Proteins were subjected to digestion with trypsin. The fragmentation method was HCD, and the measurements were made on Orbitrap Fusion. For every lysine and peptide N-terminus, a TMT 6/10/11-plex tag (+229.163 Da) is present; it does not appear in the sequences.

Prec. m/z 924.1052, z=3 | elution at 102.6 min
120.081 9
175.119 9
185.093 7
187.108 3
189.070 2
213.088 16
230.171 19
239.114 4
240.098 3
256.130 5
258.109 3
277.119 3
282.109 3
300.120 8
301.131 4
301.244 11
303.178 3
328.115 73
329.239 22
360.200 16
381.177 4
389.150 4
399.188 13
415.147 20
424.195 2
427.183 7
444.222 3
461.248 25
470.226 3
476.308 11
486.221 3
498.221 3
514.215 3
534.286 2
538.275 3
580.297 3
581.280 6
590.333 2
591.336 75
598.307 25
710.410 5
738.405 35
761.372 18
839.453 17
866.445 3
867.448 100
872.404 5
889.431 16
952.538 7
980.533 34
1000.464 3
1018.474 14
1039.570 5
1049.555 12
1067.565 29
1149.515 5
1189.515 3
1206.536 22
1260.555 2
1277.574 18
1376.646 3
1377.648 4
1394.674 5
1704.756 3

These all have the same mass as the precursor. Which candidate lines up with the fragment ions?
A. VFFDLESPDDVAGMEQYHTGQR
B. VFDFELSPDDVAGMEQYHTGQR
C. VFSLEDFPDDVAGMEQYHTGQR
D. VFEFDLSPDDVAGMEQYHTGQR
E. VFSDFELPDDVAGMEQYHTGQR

Best fit: B
Ion matches (b and y): 18 for A, 20 for B, 16 for C, 18 for D and 16 for E.

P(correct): 99%
Explained peaks: y1 (175.119), y2 (303.178), y3 (360.200), y4 (461.248), y5 (598.307), y6 (761.372), y7 (889.431), y8 (1018.474), y9 (1149.515), y10 (1206.536), y11 (1277.574), y12 (1376.646), b1 (329.239), b2 (476.308), b3 (591.336), b4 (738.405), b5 (867.448), b6 (980.533), b7 (1067.565), b10 (1394.674), y4-NH3 (444.222), y5-H2O (580.297), y5-NH3 (581.280), y7-NH3 (872.404), y8-H2O (1000.464), y10-NH3 (1189.515), y11-NH3 (1260.555), b7-H2O (1049.555), a1 (301.244), a4 (710.410), a5 (839.453), a6 (952.538), a7 (1039.570), int(SP) (185.093), int(GM) (189.070), int(PD) (213.088), int(HT) (239.114), int(EQ-H2O) (240.098), int(EQ) (258.109), int(FE) (277.119), int(SPD-H2O) (282.109), int(SPD) (300.120), int(YH) (301.131), int(PDD) (328.115), int(MEQ) (389.150), int(SPDD) (415.147), int(HTGQ) (424.195), int(PDDV) (427.183), int(PDDVA) (498.221), imm(F) (120.081), tag ion (230.171), y12 isotope (1377.648)